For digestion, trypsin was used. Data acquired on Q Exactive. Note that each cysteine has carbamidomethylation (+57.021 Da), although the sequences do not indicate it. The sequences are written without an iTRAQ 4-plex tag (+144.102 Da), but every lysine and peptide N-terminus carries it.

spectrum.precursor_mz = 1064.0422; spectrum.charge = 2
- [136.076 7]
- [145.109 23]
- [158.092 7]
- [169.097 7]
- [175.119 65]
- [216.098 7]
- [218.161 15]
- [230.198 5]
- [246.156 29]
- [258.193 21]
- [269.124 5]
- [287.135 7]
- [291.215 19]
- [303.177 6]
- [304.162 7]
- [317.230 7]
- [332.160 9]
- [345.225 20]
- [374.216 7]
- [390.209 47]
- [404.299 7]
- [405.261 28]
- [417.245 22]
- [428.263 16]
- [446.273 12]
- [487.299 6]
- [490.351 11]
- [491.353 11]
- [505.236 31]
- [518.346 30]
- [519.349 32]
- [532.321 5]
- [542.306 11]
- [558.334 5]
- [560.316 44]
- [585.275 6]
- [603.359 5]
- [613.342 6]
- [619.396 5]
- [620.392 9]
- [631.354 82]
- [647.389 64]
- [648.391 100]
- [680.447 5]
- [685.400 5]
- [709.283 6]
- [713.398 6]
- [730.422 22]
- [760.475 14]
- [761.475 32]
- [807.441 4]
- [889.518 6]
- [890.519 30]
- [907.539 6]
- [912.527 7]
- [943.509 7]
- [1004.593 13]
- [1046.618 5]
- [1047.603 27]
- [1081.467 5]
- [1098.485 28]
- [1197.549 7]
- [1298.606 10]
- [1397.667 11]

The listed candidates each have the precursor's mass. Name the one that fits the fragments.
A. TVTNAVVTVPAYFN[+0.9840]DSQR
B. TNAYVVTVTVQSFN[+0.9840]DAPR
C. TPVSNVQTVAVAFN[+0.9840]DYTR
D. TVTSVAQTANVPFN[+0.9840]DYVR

A, peptide TVTNAVVTVPAYFN[+0.9840]DSQR. Matching the b and y ions to the spectrum gives 14 for A, 2 for B, 2 for C and 4 for D.

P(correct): 95%
Interpreted peaks: immonium Y at 136.076 | cleaved tag at 145.109 | y1-NH3 at 158.092 | int(PA) at 169.097 | y1 at 175.119 | int(TN) at 216.098 | a1 at 218.161 | b1 at 246.156 | int(TNA-H2O) at 269.124 | int(TNA) at 287.135 | y2 at 303.177 | a2 at 317.230 | int(PAY) at 332.160 | b2 at 345.225 | y3 at 390.209 | b3-H2O at 428.263 | b3 at 446.273 | y4 at 505.236 | a4 at 532.321 | b4-H2O at 542.306 | b4 at 560.316 | a5 at 603.359 | b5-H2O at 613.342 | b5 at 631.354 | int(PAYFN[+0.9840]D) at 709.283 | b6-NH3 at 713.398 | b6 at 730.422 | b8-H2O at 912.527 | y9-NH3 at 1081.467 | y9 at 1098.485 | y10 at 1197.549 | y11 at 1298.606 | y12 at 1397.667